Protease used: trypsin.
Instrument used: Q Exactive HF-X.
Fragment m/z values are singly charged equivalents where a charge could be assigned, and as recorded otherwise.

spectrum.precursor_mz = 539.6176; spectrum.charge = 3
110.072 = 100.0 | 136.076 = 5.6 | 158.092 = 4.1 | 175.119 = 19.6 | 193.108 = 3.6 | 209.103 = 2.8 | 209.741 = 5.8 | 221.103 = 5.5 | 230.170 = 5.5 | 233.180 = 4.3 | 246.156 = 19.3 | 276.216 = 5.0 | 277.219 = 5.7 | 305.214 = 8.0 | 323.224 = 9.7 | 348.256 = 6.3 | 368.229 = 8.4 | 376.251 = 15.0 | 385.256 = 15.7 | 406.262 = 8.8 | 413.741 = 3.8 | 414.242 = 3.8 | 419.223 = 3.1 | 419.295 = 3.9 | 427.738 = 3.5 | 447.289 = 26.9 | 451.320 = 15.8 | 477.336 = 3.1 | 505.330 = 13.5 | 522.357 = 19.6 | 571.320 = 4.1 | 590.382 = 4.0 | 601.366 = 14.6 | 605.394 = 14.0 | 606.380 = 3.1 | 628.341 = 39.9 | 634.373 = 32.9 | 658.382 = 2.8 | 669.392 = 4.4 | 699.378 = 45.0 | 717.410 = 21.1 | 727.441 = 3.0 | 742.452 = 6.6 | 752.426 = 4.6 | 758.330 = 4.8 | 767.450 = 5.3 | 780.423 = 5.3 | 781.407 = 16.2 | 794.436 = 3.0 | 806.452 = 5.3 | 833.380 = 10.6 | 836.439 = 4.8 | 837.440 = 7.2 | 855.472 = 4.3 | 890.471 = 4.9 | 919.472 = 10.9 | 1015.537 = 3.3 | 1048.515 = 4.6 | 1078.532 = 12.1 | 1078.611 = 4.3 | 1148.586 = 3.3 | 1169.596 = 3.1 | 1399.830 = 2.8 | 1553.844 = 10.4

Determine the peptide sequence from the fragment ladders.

The precursor at m/z 539.6176, charge 3+, has a neutral mass of 1615.831 Da.

y ions in order from the C-terminus, measured from water plus a proton (19.018):
y1 175.119: +156.101 = R
y3 385.256: +210.137 = a gap (could be L/I + P, in either order)
y? 571.320: +186.064 = a gap (could be W, or A + D, or E + G, in either order)
y? 628.341: +57.021 = G
y? 699.378: +71.037 = A
y? 836.439: +137.061 = H
From the last y ion up to MH+: 780.40 = residues not identified by this step

Reading from the N-terminal end, the b series starts at a proton (1.007):
b1 406.262: +405.255 = T with the terminal +304.21
b2 505.330: +99.068 = V
b3 634.373: +129.043 = E
b4 781.407: +147.034 = M(+15.99)

These steps get as far as (tmtpro)-TVEM(ox)HAG[186.064][210.137]R, leaving the gaps open.

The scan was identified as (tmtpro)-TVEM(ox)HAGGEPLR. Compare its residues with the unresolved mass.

186.064 = GE (calculated 186.064)
210.137 = PL (calculated 210.137)
Total: 1615.831 Da calculated, 1615.831 Da from the precursor.

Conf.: 0.99
Marked peaks:
imm H 110.072
y1-17 158.092
y1 175.119
int HA 209.103
cleaved tag 305.214
y3-17 368.229
y3 385.256
b1 406.262
a2 477.336
b2 505.330
y5 571.320
a3 606.380
y6 628.341
b3 634.373
y7 699.378
b4-64 717.410
b4 781.407
y8 836.439
y9-64 919.472
y10-64 1048.515